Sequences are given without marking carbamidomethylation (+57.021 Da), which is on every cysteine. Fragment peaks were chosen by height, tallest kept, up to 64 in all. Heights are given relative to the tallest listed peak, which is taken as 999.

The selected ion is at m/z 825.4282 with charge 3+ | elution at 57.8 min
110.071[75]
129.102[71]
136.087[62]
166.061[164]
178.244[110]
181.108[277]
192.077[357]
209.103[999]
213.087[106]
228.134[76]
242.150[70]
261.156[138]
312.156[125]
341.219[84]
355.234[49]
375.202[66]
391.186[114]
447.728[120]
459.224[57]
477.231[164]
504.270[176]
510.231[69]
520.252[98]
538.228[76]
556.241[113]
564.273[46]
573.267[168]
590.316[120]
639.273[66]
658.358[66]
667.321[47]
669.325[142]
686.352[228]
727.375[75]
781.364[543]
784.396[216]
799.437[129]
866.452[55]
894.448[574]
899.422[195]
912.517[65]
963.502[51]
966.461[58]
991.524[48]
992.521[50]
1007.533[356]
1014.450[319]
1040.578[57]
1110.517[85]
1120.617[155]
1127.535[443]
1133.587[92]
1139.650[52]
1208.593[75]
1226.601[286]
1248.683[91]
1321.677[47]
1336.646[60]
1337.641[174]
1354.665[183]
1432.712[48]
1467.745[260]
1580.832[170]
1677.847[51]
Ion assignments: 261.156: y2; 477.231: y4; 590.316: y5; 727.375: y6; 784.396: y7; 899.422: y8; 1014.450: y9; 1127.535: y10; 564.273: y10²⁺; 1226.601: y11; 1354.665: y12; 1467.745: y13; 1580.832: y14; 1133.587: y20²⁺; 209.103: b2; 520.252: b5; 667.321: b6; 781.364: b7; 391.186: b7²⁺; 894.448: b8; 447.728: b8²⁺; 1007.533: b9; 504.270: b9²⁺; 1120.617: b10; 1248.683: b11; 129.102: y1-H2O; 459.224: y4-H2O; 1110.517: y10-NH3; 1208.593: y11-H2O; 1336.646: y12-H2O; 1337.641: y12-NH3; 669.325: y12-NH3²⁺; 181.108: a2; 866.452: a8; 213.087: internal PD; 228.134: internal NI; 242.150: internal LQ; 312.156: internal PDV; 341.219: internal NIL; 355.234: internal LLQ; 375.202: internal FNI; 573.267: internal PDVFN; 686.352: internal PDVFNI; 110.071: immonium H
First choice: AHPDVFNILLQVLDDGHLTDNK - 0.99
PTMs: none; Formula: C110H172N30O35; Theoretical neutral mass: 2473.2601 Da; Precursor mass error: +1.1 ppm; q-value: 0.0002; From protein: Chaperone protein ClpB (clpB, A0A2G9IGD8); Species: Prevotella intermedia; Precursor neutral mass: 2473.263 Da

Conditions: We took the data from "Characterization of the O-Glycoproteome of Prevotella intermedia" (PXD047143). organism=Prevotella intermedia ATCC 25611 = DSM 20706. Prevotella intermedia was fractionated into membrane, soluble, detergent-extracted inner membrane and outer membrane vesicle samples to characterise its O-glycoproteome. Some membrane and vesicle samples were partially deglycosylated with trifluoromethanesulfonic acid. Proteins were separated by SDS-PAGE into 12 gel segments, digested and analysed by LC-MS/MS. The sample: strain: ATCC 25611. Proteolytic enzyme: trypsin. Fragmentation was carried out by HCD, with Orbitrap Fusion Lumos as the instrument.